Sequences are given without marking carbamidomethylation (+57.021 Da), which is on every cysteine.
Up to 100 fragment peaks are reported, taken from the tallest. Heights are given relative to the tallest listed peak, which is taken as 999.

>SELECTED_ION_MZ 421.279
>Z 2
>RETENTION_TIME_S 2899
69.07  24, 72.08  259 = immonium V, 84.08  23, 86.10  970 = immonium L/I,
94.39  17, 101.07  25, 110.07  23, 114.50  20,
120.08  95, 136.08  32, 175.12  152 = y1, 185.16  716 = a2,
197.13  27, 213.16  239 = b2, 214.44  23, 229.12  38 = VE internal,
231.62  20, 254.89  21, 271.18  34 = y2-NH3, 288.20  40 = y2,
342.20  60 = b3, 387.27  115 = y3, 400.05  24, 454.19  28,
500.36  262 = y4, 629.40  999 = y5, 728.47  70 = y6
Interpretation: IVEIVLR
Est. probability: 0.99
Modified residues: none; Chemical formula: C39H72N10O10; Monoisotopic mass: 840.5433 Da; Intensity explained: 91%; Cleavages seen: 6 of 6; Neutral mass: 840.543 Da

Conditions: Sample source (organism): Paramecium tetraurelia. Digestion protease: trypsin. Spectrometer: timsTOF Pro 2.